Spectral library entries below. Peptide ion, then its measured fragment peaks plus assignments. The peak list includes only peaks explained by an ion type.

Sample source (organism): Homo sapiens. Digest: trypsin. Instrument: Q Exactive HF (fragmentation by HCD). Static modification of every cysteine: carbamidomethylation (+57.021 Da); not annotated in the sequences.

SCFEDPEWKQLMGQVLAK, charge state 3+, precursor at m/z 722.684
• 764.421,100 [y13 2+]
• 248.070,85 [b2]
• 959.996,52 [y16 2+]
• 746.427,45 [y7]
• 218.151,36 [y2]
• 987.557,27 [y9]
• 1115.659,27 [y10]
• 220.076,26 [a2]
• 615.381,26 [y6]
• 227.103,25 [int. PE]
• 651.369,23 [y11 2+]
• 859.500,23 [y8]
• 331.234,22 [y3]
• 159.092,20 [Imm-W]
• 822.432,17 [y14 2+ isotope]
• 392.146,17 [int. FED]
• 886.453,13 [y15 2+]
• 413.182,13 [int. PEW]
• 342.132,13 [int. EDP]
• 821.936,12 [y14 2+]
• 277.118,12 [int. FE]
• 1301.742,11 [y11]
• 315.181,11 [int. WK]
• 200.140,11 [y2-H2O]
• 395.140,11 [b3]
• 669.338,9 [int. PEWKQ]
• 430.298,9 [y4]
Confidence in the match: 0.99

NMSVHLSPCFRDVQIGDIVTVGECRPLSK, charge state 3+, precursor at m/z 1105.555
• 1317.159,100 [y23 2+]
• 1374.202,93 [y24 2+ isotope]
• 682.335,54 [b6]
• 1146.598,53 [y10]
• 1442.234,53 [y25 2+]
• 1273.655,52 [y22 2+]
• 1373.704,51 [y24 2+]
• 569.251,50 [b5]
• 946.482,46 [y8]
• 1099.882,40 [precursor-NH3 3+]
• 1358.752,39 [y12]
• 978.957,38 [b17 2+]
• 1245.662,36 [y11]
• 315.112,34 [b3-H2O]
• 246.091,31 [b2]
• 769.369,31 [b7]
• 1530.800,25 [y14]
• 836.898,24 [b14 2+ isotope]
• 760.415,23 [y6]
• 414.182,22 [b4-H2O]
• 1035.507,21 [b18 2+]
• 836.392,21 [b14 2+]
• 1045.554,18 [y9]
• 1085.040,17 [b19 2+]
• 893.435,16 [b15 2+ isotope]
• 541.255,16 [a5]
• 654.343,15 [a6]
• 333.122,14 [b3]
• 1127.057,14 [b20-NH3 2+]
• 892.941,13 [b15 2+]
Confidence in the match: 0.99